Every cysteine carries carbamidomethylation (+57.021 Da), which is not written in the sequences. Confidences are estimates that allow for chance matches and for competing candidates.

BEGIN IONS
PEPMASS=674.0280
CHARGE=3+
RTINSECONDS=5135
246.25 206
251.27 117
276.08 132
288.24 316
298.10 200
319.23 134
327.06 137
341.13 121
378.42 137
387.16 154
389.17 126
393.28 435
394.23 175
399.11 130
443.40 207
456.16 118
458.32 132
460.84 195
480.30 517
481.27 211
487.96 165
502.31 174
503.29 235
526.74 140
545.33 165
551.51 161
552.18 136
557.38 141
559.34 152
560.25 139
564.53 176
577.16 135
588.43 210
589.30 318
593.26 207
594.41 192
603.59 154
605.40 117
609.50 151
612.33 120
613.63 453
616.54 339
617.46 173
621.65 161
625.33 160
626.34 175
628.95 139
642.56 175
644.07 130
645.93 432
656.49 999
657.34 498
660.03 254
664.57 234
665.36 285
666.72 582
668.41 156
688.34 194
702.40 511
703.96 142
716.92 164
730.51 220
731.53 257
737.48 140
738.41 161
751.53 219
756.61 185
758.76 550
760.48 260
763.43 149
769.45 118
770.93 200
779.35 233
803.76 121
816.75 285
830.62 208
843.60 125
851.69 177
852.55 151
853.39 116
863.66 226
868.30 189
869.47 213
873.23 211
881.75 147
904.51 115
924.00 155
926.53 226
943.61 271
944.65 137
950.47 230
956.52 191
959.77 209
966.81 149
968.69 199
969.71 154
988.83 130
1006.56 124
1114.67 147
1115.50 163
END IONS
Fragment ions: y2 246.25; y3 393.28; y4 480.30; y4 M+1 481.27; y10^2 526.74; y5 593.26; b12^2 621.65; b6-H2O 625.33; y6 664.57; b7-H2O 738.41; b15^2 770.93; y7 779.35; y16^2 868.30; b8 869.47; b9 968.69; b9 M+1 969.71
Top hit: SVVDEILLVSGEDAISFAR, very high
Theoretical neutral mass: 2019.0524 Da
Precursor mass error: +4.8 ppm
Bonds covered: 9 of 18
Protein: Cysteine synthase (H641_03205, U1FCR7)
Location: 236-254

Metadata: In terms of species, the sample is from Cutibacterium granulosum DSM 20700. The digestion used trypsin. Spectra were recorded on Orbitrap Fusion Lumos using CID fragmentation. Expect fragment mass errors of up to 0.5 m/z.